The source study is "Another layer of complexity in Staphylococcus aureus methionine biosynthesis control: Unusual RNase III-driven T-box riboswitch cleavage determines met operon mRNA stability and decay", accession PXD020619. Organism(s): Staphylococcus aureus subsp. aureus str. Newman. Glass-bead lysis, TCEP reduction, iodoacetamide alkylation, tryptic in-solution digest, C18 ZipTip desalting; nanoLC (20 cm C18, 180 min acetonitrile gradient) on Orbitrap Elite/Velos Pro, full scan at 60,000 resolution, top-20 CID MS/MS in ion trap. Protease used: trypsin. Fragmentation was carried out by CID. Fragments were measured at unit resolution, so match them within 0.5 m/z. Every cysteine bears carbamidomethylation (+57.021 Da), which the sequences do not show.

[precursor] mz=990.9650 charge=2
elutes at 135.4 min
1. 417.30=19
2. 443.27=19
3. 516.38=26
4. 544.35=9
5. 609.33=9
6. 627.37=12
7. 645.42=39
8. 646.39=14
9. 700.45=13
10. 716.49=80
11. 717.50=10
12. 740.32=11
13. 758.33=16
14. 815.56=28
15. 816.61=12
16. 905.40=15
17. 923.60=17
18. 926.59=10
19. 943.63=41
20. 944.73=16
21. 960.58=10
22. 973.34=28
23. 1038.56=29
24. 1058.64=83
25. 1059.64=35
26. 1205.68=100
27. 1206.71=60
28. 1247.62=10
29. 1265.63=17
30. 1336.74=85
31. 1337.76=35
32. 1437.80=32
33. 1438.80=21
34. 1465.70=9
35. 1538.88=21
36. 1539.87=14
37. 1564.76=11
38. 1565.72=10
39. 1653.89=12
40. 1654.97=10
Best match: PTEDTTMFDQVAEVIER
Assignment confidence: confident, 99%
Mods: none | Matched intensity: 93% | Measured neutral mass: 1979.915 Da
Fragment annotation:
1. 417.30=19 "y3"
2. 443.27=19 "b4"
3. 516.38=26 "y4"
4. 544.35=9 "b5"
5. 609.33=9 "n/a"
6. 627.37=12 "b6-H2O"
7. 645.42=39 "y5"
8. 646.39=14 "y5 iso1"
9. 700.45=13 "n/a"
10. 716.49=80 "y6"
11. 717.50=10 "y6 iso1"
12. 740.32=11 "n/a"
13. 758.33=16 "b7-H2O"
14. 815.56=28 "y7"
15. 816.61=12 "y7 iso1"
16. 905.40=15 "b8-H2O"
17. 923.60=17 "b8"
18. 926.59=10 "y8-NH3"
19. 943.63=41 "y8"
20. 944.73=16 "y8 iso1"
21. 960.58=10 "n/a"
22. 973.34=28 "n/a"
23. 1038.56=29 "b9"
24. 1058.64=83 "y9"
25. 1059.64=35 "y9 iso1"
26. 1205.68=100 "y10"
27. 1206.71=60 "y10 iso1"
28. 1247.62=10 "b11-H2O"
29. 1265.63=17 "b11"
30. 1336.74=85 "y11"
31. 1337.76=35 "y11 iso1"
32. 1437.80=32 "y12"
33. 1438.80=21 "y12 iso1"
34. 1465.70=9 "b13"
35. 1538.88=21 "y13"
36. 1539.87=14 "y13 iso1"
37. 1564.76=11 "b14"
38. 1565.72=10 "b14 iso1"
39. 1653.89=12 "y14"
40. 1654.97=10 "y14 iso1"